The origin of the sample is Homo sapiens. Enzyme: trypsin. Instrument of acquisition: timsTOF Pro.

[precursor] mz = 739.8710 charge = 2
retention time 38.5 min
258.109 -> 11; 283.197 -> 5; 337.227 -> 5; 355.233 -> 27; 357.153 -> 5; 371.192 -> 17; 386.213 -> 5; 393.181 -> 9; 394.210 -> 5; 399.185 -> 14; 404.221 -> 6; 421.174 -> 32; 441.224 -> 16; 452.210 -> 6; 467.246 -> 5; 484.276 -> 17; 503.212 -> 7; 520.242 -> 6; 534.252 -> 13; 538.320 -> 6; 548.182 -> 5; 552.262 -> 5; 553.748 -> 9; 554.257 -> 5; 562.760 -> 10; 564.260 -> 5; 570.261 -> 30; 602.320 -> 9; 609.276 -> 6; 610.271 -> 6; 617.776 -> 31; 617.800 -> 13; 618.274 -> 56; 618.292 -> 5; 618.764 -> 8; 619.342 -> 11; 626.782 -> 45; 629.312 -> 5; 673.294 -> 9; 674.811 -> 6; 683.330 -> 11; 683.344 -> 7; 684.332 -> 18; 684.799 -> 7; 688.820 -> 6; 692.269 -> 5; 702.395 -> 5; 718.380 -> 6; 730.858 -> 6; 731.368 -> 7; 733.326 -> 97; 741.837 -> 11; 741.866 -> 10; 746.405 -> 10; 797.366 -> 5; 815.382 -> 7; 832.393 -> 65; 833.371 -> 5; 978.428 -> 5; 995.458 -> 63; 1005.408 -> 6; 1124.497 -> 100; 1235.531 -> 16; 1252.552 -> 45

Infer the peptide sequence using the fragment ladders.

In neutral form, the 2+ precursor at m/z 739.8710 has a mass of 1477.727 Da.

From a start of water plus a proton (19.018), the y ions read from the C-terminal end:
y ion 441.224: +422.206 = residues not identified by this step
y ion 570.261: +129.037 = E
y ion 733.326: +163.065 = Y
y ion 832.393: +99.067 = V
y ion 995.458: +163.065 = Y
y ion 1124.497: +129.039 = E
y ion 1252.552: +128.055 = Q
Beyond the last y ion, up to the whole peptide (MH+): 226.18 = maybe L/I + L/I

b series, read from the N-terminus, beginning at a proton (1.007):
b ion 355.233: +354.226 = residues not identified by this step
b ion 484.276: +129.043 = E
b ion 746.405: +262.129 = maybe V + Y; order not shown

That gives [226.18 Da]QEYVYE[422.206 Da]; these steps do not settle the rest.

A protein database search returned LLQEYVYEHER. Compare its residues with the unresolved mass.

LL weighs 226.168, for the gap of 226.18.
HER weighs 422.203, for the gap of 422.206.
The peptide's calculated mass is 1477.720 Da.

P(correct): 0.99
Matched peaks: y3 at 441.22, y4 at 570.26, y5 at 733.33, y6 at 832.39, y7 at 995.46, y8 at 1124.50, y9 at 1252.55, y9²⁺ at 626.78, y10²⁺ at 683.33, b3 at 355.23, b4 at 484.28, b6 at 746.41, y7-NH3 at 978.43, y8-H2O²⁺ at 553.75, y9-NH3 at 1235.53, y9-H2O²⁺ at 617.78, y9-NH3²⁺ at 618.27, y10-NH3²⁺ at 674.81, b3-H2O at 337.23, b4-NH3 at 467.25, parent-H2O²⁺ at 730.86, internal QE at 258.11, internal LQE at 371.19, internal QEY at 421.17, internal QEYV at 520.24, internal LQEY at 534.25